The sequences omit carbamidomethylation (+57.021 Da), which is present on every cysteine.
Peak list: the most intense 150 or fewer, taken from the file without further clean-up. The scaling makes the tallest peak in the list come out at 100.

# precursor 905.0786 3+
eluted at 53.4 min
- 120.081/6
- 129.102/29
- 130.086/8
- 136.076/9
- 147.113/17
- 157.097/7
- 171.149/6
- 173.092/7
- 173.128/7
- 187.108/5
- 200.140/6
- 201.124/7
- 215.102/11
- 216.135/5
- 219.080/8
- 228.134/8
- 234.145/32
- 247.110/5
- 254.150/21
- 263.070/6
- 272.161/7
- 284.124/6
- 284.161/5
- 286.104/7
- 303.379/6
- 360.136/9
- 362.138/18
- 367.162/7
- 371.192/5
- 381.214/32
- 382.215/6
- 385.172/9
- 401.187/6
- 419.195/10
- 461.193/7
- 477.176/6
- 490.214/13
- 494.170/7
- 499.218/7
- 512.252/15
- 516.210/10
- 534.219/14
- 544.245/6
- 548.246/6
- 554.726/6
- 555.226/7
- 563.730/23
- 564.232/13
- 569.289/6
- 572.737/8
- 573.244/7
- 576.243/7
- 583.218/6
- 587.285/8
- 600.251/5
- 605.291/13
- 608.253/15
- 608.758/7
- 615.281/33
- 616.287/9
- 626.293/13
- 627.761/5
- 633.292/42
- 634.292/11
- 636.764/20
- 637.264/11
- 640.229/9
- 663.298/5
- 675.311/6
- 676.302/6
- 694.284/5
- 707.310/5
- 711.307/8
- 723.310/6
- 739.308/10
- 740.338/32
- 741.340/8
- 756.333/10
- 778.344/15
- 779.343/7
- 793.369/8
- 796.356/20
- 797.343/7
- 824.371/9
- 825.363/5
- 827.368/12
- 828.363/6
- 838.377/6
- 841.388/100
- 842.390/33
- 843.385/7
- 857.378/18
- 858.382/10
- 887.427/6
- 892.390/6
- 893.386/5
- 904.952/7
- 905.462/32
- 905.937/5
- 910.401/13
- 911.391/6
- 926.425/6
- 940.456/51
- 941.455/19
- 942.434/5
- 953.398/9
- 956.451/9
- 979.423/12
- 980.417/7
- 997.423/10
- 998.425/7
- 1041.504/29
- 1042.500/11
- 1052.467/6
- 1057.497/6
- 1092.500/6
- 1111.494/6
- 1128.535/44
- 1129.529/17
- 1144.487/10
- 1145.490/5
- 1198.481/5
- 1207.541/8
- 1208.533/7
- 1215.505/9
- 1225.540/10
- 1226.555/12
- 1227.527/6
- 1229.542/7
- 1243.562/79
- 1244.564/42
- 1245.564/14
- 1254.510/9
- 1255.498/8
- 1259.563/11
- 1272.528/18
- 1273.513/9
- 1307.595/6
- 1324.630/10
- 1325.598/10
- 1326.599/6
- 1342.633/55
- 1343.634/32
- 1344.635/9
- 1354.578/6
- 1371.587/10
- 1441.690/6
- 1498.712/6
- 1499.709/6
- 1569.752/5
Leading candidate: ATVM(ox)DVYNSM(ox)AGVVDSTVTNNMFSK (confidence 99%)
Modifications: oxidation on M4 and oxidation on M10 | Formula: C113H181N29O42S3 | Theoretical neutral mass: 2712.2081 Da | Precursor mass error: +2.2 ppm | Intensity explained: 69% | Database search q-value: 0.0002 | Neutral mass: 2712.214 Da | Residues whose order the peaks leave open: A1-T2
Annotation: 120.081 = Imm-F; 129.102 = y1-H2O; 130.086 = y1-NH3; 136.076 = Imm-Y; 147.113 = y1; 157.097 = internal GV; 173.092 = b2; 173.128 = internal TV-CO; 187.108 = internal DV-CO; 201.124 = internal TV; 215.102 = internal DV; 216.135 = y2-H2O; 219.080 = internal M(ox)A; 228.134 = internal AGV; 234.145 = y2; 247.110 = internal VM(ox); 254.150 = b3-H2O; 263.070 = internal M(ox)D; 272.161 = b3; 360.136 = internal NNM; 362.138 = internal VM(ox)D; 371.192 = internal GVVD; 381.214 = y3; 382.215 = y3 M+1; 401.187 = b4-H2O; 419.195 = b4; 512.252 = y4; 516.210 = b5-H2O; 534.219 = b5; 569.289 = b6-CH4SO; 615.281 = b6-H2O; 616.287 = b6-H2O M+1; 626.293 = y5; 633.292 = b6; 634.292 = b6 M+1; 663.298 = y12-NH3^2+; 723.310 = y6-NH3; 740.338 = y6; 741.340 = y6 M+1; 778.344 = b7-H2O; 779.343 = b7-H2O M+1; 796.356 = b7; 824.371 = y7-NH3; 841.388 = y7; 842.390 = y7 M+1; 892.390 = b8-H2O; 893.386 = b8-H2O M+1; 910.401 = b8; 940.456 = y8; 941.455 = y8 M+1; 979.423 = b9-H2O; 997.423 = b9; 998.425 = b9 M+1; 1041.504 = y9; 1042.500 = y9 M+1; 1111.494 = y10-NH3; 1128.535 = y10; 1129.529 = y10 M+1; 1198.481 = b11-NH3; 1208.533 = b12-CH4SO; 1215.505 = b11; 1225.540 = y11-H2O; 1226.555 = y11-NH3; 1243.562 = y11; 1244.564 = y11 M+1; 1245.564 = y11 M+2; 1254.510 = b12-H2O; 1272.528 = b12; 1307.595 = b13-CH4SO; 1324.630 = y12-H2O; 1325.598 = y12-NH3; 1326.599 = y12-NH3 M+1; 1342.633 = y12; 1343.634 = y12 M+1; 1344.635 = y12 M+2; 1354.578 = b13-NH3; 1371.587 = b13; 1441.690 = y13; 1498.712 = y14; 1499.709 = y14 M+1; 1569.752 = y15

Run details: Proteins were subjected to digestion with trypsin. The fragments were produced by HCD.